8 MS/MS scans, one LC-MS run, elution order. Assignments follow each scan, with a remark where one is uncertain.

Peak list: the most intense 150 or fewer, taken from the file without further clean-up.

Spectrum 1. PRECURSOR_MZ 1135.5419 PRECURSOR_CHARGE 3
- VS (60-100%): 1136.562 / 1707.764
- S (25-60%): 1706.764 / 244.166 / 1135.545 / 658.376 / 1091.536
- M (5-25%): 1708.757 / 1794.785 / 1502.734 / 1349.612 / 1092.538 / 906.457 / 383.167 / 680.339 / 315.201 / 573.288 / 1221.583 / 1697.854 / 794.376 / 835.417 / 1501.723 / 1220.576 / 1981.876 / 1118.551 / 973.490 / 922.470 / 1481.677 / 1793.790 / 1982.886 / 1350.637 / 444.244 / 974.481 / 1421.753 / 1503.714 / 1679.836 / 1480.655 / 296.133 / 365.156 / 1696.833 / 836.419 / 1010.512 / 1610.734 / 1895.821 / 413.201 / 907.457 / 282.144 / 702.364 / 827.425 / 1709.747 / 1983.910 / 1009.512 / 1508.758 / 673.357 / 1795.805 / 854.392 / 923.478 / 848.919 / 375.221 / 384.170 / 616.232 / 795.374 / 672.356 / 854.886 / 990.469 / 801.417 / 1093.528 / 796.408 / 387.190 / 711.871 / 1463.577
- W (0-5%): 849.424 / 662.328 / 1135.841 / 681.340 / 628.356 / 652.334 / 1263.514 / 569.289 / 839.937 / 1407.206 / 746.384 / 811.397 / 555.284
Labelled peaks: 244.166 (y2), 315.201 (y3), 444.244 (y4), 573.288 (y5), 672.356 (y6), 835.417 (y7), 906.457 (y8), 1091.536 (y10), 1220.576 (y11), 1349.612 (y12), 1480.655 (y13), 1706.764 (y15), 1793.790 (y16), 1981.876 (y18), 296.133 (b3), 383.167 (b4), 680.339 (b7), 794.376 (b8), 922.470 (b9), 1009.512 (b10), 1421.753 (b14), 1508.758 (b15), 1696.833 (b17), 848.919 (b17²⁺), 555.284 (y5-H2O), 1501.723 (y28-H2O²⁺), 365.156 (b4-H2O), 662.328 (b7-H2O), 702.364 (b14-H2O²⁺), 746.384 (b15-NH3²⁺), 796.408 (b16-H2O²⁺), 1679.836 (b17-NH3), 839.937 (b17-H2O²⁺), 384.170 (b4 isotope), 673.357 (y6 isotope), 681.340 (b7 isotope), 795.374 (b8 isotope), 836.419 (y7 isotope), 849.424 (b17²⁺ isotope), 907.457 (y8 isotope), 923.478 (b9 isotope), 1010.512 (b10 isotope), 1092.538 (y10 isotope), 1221.583 (y11 isotope), 1707.764 (y15 isotope), 1708.757 (y15 2nd isotope), 1709.747 (y15 3rd isotope), 1794.785 (y16 isotope), 1982.886 (y18 isotope)
Possible identities:
  HASSPSINKSPTTLSTSPEMEEGQAYVEEAPK as its M+2 isotope (secure, 99%)
Modifications: none; Formula: C144H228N38O55S; Bonds covered: 21 of 31; From protein: Uncharacterized protein (LtaPh_2808600, A0A640KKI8); Protein's organism: Leishmania tarentolae; Precursor neutral mass: 3403.604 Da (M+2 peak); Residues whose order the peaks leave open: H1-S3, P5-I7, P11-L14, P18-E19, G23-Q24, P31-K32

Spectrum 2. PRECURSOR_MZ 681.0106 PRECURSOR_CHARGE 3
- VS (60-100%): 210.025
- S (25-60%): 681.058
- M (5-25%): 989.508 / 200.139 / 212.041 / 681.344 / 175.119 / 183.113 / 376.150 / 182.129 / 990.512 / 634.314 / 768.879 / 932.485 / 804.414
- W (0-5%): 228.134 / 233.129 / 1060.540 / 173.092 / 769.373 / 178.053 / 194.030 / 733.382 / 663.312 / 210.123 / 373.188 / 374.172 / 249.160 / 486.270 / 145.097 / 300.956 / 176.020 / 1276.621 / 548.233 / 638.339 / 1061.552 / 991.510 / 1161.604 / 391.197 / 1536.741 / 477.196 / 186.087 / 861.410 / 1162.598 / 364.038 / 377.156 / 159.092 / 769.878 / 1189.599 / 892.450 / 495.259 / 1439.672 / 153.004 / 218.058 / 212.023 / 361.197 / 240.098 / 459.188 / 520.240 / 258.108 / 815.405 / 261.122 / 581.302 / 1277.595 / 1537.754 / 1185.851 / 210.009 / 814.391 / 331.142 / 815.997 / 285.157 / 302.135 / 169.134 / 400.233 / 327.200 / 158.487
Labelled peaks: 175.119 (y1), 663.312 (y5), 892.450 (y7), 989.508 (y8), 495.259 (y8²⁺), 1060.540 (y9), 1161.604 (y10), 581.302 (y10²⁺), 1276.621 (y11), 1439.672 (y12), 1536.741 (y13), 768.879 (y13²⁺), 228.134 (b2), 391.197 (b3), 210.123 (b2-H2O), 373.188 (b3-H2O), 374.172 (b3-NH3), 486.270 (b4-H2O), 861.410 (b7-H2O), 200.139 (a2), 327.200 (int PTK), 376.150 (int PYD), 477.196 (int PYDT), 548.233 (int PYDTA), 377.156 (int PYD isotope), 990.512 (y8 isotope), 991.510 (y8 2nd isotope), 1061.552 (y9 isotope), 1162.598 (y10 isotope), 1537.754 (y13 isotope)
Possible identities:
  QVYLPYDTAPTKMELDR as its M+1 isotope (secure, 99%)
Modifications: none; Formula: C91H142N22O29S; Bonds covered: 11 of 16; From protein: Uncharacterized protein (LtaPh_0700700, A0A640K9E5); Protein's organism: Leishmania tarentolae; Precursor neutral mass: 2040.010 Da (M+1 peak); Residues whose order the peaks leave open: Q1-V2, T11-K12, M13-D16

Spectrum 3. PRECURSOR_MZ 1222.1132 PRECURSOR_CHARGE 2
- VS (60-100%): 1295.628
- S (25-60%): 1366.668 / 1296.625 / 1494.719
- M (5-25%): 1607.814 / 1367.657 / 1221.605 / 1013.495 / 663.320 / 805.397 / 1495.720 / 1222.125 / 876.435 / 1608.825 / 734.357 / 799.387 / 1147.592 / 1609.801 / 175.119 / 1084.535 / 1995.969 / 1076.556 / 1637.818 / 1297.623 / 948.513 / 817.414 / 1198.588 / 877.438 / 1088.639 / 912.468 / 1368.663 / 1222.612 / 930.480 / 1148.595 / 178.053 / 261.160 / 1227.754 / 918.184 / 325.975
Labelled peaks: 175.119 (y1), 663.320 (y6), 734.357 (y7), 805.397 (y8), 876.435 (y9), 1013.495 (y10), 1084.535 (y11), 1198.588 (y12), 1295.628 (y13), 1366.668 (y14), 1494.719 (y15), 1607.814 (y16), 1995.969 (y20), 261.160 (b2), 948.513 (b9), 1076.556 (b10), 1147.592 (b11), 1637.818 (b16), 817.414 (b8-H2O), 930.480 (b9-H2O), 1221.605 (precursor²⁺), 877.438 (y9 isotope), 1148.595 (b11 isotope), 1296.625 (y13 isotope), 1297.623 (y13 2nd isotope), 1495.720 (y15 isotope), 1608.825 (y16 isotope)
Possible identities:
  FLEGTSSLLQAPNAHAAAGASC(cam)LR as its M+1 isotope (secure, 99%)
Modifications: carbamidomethylation on C22; Formula: C104H168N32O34S; Bonds covered: 14 of 23; From protein: Uncharacterized protein (LtaPh_0200400, A0A640K8F8); Protein's organism: Leishmania tarentolae; Precursor neutral mass: 2442.212 Da (M+1 peak); Residues whose order the peaks leave open: F1-L2, E3-G4, T5-L8, G19-L23

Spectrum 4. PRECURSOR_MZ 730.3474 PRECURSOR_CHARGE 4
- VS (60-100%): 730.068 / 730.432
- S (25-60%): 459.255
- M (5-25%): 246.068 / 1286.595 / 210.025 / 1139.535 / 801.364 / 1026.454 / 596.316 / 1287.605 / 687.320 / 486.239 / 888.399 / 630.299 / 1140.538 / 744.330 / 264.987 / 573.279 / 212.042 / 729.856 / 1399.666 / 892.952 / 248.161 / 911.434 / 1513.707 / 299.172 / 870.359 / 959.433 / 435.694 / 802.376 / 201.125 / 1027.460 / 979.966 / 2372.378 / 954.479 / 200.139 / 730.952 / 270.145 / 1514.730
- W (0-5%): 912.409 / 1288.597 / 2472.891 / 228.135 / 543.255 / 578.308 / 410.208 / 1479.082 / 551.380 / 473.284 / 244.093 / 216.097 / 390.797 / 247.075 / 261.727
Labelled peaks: 248.161 (y2), 459.255 (y4), 596.316 (y5), 911.434 (y8), 1026.454 (y9), 1139.535 (y10), 1286.595 (y11), 1399.666 (y12), 1513.707 (y13), 892.952 (y16²⁺), 979.966 (y18²⁺), 486.239 (b6), 573.279 (b7), 630.299 (b8), 687.320 (b9), 744.330 (b10), 801.364 (b11), 888.399 (b12), 959.433 (b13), 578.308 (y5-H2O), 435.694 (b12-H2O²⁺), 200.139 (int NL-CO), 201.125 (int SL), 216.097 (int NT), 228.135 (int NL), 299.172 (int LAN), 1027.460 (y9 isotope), 1140.538 (y10 isotope), 1287.605 (y11 isotope)
Possible identities:
  GRGSGASGGGGSASSSLANLFLDEADHPNTK as its M+1 isotope (secure, 98%)
Modifications: none; Formula: C119H189N39O47; Bonds covered: 18 of 30; From protein: Uncharacterized protein (LtaPh_2209500, A0A640KGX4); Protein's organism: Leishmania tarentolae; Precursor neutral mass: 2917.360 Da (M+1 peak); Residues whose order the peaks leave open: G1-A6, S16-A18, E24-D26, P28-N29, T30-K31

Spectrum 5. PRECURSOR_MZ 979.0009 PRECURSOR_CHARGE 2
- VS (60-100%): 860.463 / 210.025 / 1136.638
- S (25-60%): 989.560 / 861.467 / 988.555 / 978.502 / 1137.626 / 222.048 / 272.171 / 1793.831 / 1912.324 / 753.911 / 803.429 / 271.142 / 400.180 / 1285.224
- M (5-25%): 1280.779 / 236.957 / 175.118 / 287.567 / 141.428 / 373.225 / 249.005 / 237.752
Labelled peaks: 175.118 (y1), 272.171 (y2), 373.225 (y3), 803.429 (y7), 860.463 (y8), 988.555 (y9), 271.142 (b3), 400.180 (b4), 861.467 (y8 isotope), 989.560 (y9 isotope)
Possible identities:
  AAQEC(cam)FLFKGPGLYTPR as its M+2 isotope (secure, 99%)
Modifications: carbamidomethylation on C5; Formula: C90H135N23O24S; Bonds covered: 8 of 16; From protein: Major vault protein-like protein (LtaPh_2102200, A0A640KGN1); Protein's organism: Leishmania tarentolae; Precursor neutral mass: 1955.987 Da (M+2 peak); Residues whose order the peaks leave open: A1-Q3, C5-F8, P11-Y14

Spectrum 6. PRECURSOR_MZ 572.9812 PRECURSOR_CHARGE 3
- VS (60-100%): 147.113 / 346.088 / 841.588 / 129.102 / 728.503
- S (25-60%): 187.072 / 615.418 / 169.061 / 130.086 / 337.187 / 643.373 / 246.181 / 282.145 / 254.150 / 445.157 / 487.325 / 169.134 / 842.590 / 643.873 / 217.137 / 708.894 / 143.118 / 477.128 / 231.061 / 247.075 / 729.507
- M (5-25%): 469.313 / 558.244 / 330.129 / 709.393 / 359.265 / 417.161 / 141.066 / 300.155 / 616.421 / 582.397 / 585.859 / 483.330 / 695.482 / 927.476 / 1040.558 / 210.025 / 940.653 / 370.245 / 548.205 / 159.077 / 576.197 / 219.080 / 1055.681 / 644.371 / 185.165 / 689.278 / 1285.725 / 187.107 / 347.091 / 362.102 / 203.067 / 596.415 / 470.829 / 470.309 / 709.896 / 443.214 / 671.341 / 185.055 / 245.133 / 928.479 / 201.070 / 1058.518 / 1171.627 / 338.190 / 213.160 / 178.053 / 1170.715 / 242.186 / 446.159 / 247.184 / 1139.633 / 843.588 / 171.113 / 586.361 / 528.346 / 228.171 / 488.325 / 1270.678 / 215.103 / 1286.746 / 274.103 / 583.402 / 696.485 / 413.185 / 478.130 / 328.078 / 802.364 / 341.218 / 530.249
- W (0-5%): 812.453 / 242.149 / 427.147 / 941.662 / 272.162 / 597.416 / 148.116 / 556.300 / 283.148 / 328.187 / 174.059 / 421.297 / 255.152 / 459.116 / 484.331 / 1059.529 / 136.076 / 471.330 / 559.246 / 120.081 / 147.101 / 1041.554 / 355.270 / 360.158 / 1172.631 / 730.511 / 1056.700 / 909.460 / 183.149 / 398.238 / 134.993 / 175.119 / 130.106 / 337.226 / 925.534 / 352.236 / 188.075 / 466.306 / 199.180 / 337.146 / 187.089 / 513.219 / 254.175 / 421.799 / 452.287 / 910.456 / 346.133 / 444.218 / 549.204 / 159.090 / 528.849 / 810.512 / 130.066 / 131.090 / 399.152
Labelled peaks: 147.113 (y1), 246.181 (y2), 359.265 (y3), 487.325 (y4), 615.418 (y5), 728.503 (y6), 841.588 (y7), 421.297 (y7²⁺), 940.653 (y8), 470.829 (y8²⁺), 1055.681 (y9), 528.346 (y9²⁺), 1170.715 (y10), 585.859 (y10²⁺), 1285.725 (y11), 643.373 (y11²⁺), 708.894 (y12²⁺), 187.072 (b2), 300.155 (b3), 129.102 (y1-H2O), 130.086 (y1-NH3), 228.171 (y2-H2O), 469.313 (y4-H2O), 169.061 (b2-H2O), 282.145 (b3-H2O), 413.185 (b4-H2O), 159.077 (a2), 272.162 (a3), 143.118 (int GL-CO), 171.113 (int GL), 185.165 (int VL-CO), 187.107 (int DV-CO), 203.067 (int DD-CO), 213.160 (int VL), 215.103 (int DV), 217.137 (int LM-CO), 219.080 (int MD-CO), 231.061 (int DD), 242.149 (int QI), 242.186 (int LK), 245.133 (int LM), 247.075 (int MD), 328.187 (int DVL), 330.129 (int DDV), 341.218 (int QIV), 346.088 (int DDD), 355.270 (int LLK), 360.158 (int LMD), 362.102 (int MDD), 370.245 (int LKQ), 443.214 (int DDVL), 445.157 (int DDDV), 477.128 (int MDDD), 483.330 (int LLKQ), 130.106 (y1-H2O isotope), 131.090 (y1-NH3 isotope), 148.116 (y1 isotope), 188.075 (b2 isotope), 247.184 (y2 isotope), 283.148 (b3-H2O isotope), 347.091 (int DDD isotope), 421.799 (y7²⁺ isotope), 444.218 (int DDVL isotope), 446.159 (int DDDV isotope), 471.330 (y8²⁺ isotope), 478.130 (int MDDD isotope), 484.331 (int LLKQ isotope), 488.325 (y4 isotope), 528.849 (y9²⁺ isotope), 586.361 (y10²⁺ isotope), 616.421 (y5 isotope), 643.873 (y11²⁺ isotope), 644.371 (y11²⁺ 2nd isotope), 709.393 (y12²⁺ isotope), 709.896 (y12²⁺ 2nd isotope), 729.507 (y6 isotope), 730.511 (y6 2nd isotope), 842.590 (y7 isotope), 843.588 (y7 2nd isotope), 941.662 (y8 isotope)
Possible identities:
  EGLMDDDVLLKQIVK as its M+1 isotope (secure, 99%)
Modifications: none; Formula: C75H130N18O25S; Bonds covered: 13 of 14; From protein: Chromosome passenger complex (CPC) protein INCENP N terminal (LtaPh_3539500, A0A640KUY9); Protein's organism: Leishmania tarentolae; Precursor neutral mass: 1715.922 Da (M+1 peak); Residues whose order the peaks leave open: E1-G2

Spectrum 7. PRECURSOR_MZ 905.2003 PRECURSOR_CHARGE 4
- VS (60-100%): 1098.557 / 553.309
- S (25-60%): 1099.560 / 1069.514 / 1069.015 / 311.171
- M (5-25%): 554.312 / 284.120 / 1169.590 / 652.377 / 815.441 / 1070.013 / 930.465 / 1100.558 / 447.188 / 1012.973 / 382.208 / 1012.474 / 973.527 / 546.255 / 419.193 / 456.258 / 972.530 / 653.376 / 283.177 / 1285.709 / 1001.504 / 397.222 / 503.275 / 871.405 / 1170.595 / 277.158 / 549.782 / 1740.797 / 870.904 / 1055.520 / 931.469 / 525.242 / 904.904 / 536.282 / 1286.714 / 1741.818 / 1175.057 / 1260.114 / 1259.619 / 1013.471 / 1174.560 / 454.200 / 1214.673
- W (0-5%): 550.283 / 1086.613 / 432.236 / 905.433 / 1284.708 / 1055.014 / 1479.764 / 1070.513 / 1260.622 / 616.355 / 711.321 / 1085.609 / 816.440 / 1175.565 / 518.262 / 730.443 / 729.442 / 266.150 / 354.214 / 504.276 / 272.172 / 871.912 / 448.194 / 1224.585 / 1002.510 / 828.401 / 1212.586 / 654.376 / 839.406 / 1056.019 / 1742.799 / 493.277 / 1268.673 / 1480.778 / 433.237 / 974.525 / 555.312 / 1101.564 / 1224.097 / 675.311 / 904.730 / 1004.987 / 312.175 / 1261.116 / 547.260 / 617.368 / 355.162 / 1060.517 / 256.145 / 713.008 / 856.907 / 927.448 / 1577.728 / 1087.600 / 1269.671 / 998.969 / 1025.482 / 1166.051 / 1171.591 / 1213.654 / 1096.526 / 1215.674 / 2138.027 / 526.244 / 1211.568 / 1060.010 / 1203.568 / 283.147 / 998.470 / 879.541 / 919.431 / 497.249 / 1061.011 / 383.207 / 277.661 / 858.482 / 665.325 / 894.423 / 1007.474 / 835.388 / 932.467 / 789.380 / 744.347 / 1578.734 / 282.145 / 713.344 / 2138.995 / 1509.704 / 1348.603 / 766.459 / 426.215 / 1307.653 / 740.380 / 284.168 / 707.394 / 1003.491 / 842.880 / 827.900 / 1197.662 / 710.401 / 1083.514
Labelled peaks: 272.172 (y2), 456.258 (y4), 553.309 (y5), 277.158 (y5²⁺), 652.377 (y6), 815.441 (y7), 930.465 (y8), 1001.504 (y9), 1098.557 (y10), 549.782 (y10²⁺), 1169.590 (y11), 1268.673 (y12), 1479.764 (y14), 740.380 (y14²⁺), 454.200 (b5), 525.242 (b6), 711.321 (b7), 839.406 (b8), 1025.482 (b9), 1211.568 (b10), 1577.728 (b13), 789.380 (b13²⁺), 1740.797 (b14), 870.904 (b14²⁺), 919.431 (b15²⁺), 1012.474 (b16²⁺), 675.311 (b16³⁺), 1069.015 (b17²⁺), 713.008 (b17³⁺), 1174.560 (b19²⁺), 1224.097 (b20²⁺), 1259.619 (b21²⁺), 536.282 (y5-NH3), 1007.474 (b9-H2O), 1060.010 (b17-H2O²⁺), 1166.051 (b19-NH3²⁺), 497.249 (a6), 282.145 (int PPS), 311.171 (int PNV), 355.162 (int APAD), 382.208 (int PNVA), 397.222 (int PWL), 447.188 (int PADY), 546.255 (int PADYV), 277.661 (y5²⁺ isotope), 312.175 (int PNV isotope), 448.194 (int PADY isotope), 526.244 (b6 isotope), 547.260 (int PADYV isotope), 550.283 (y10²⁺ isotope), 554.312 (y5 isotope), 555.312 (y5 2nd isotope), 653.376 (y6 isotope), 654.376 (y6 2nd isotope), 713.344 (b17³⁺ isotope), 816.440 (y7 isotope), 871.405 (b14²⁺ isotope), 871.912 (b14²⁺ 2nd isotope), 931.469 (y8 isotope), 932.467 (y8 2nd isotope), 1002.510 (y9 isotope), 1012.973 (b16²⁺ isotope), 1013.471 (b16²⁺ 2nd isotope), 1060.517 (b17-H2O²⁺ isotope), 1061.011 (b17-H2O²⁺ 2nd isotope), 1069.514 (b17²⁺ isotope), 1070.013 (b17²⁺ 2nd isotope), 1070.513 (b17²⁺ 3rd isotope), 1099.560 (y10 isotope), 1100.558 (y10 2nd isotope), 1101.564 (y10 3rd isotope), 1170.595 (y11 isotope), 1171.591 (y11 2nd isotope), 1175.057 (b19²⁺ isotope), 1175.565 (b19²⁺ 2nd isotope), 1260.114 (b21²⁺ isotope), 1260.622 (b21²⁺ 2nd isotope), 1261.116 (b21²⁺ 3rd isotope), 1269.671 (y12 isotope), 1480.778 (y14 isotope), 1578.734 (b13 isotope)
Possible identities:
  GTSAHAWKWWHTQYPWLPNVAPADYVPPSPR as its M+2 isotope (secure, 99%)
Modifications: none; Formula: C173H235N45O42; Bonds covered: 21 of 30; From protein: Uncharacterized protein (LtaPh_3662100, A0A640KXH3); Protein's organism: Leishmania tarentolae; Precursor neutral mass: 3616.772 Da (M+2 peak); Residues whose order the peaks leave open: G1-H5, H11-Q13, P18-N19, P28-S29, P30-R31

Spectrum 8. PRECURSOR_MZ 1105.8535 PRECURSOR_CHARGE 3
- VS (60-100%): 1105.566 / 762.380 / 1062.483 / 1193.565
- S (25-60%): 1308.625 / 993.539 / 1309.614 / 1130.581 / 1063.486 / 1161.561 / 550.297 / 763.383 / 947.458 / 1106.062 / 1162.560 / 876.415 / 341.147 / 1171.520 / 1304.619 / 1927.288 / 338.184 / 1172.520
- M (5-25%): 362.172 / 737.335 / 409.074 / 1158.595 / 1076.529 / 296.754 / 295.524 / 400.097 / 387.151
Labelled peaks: 550.297 (y4), 762.380 (y6), 876.415 (y7), 947.458 (y8), 1062.483 (y9), 1161.561 (y10), 1308.625 (y11), 362.172 (int DVF), 763.383 (y6 isotope), 1063.486 (y9 isotope), 1162.560 (y10 isotope)
Possible identities:
  MFEGLASPPPPPPTENEDVFVDANPDVFER as its M+2 isotope (uncertain, 60%)
Precursor neutral mass: 3314.539 Da (M+2 peak)

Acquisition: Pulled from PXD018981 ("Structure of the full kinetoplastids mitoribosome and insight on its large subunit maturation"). The study covers Leishmania tarentolae and Trypanosoma cruzi cruzi. Enzyme used for proteolysis: trypsin. Spectra from Q Exactive, fragmentation method HCD.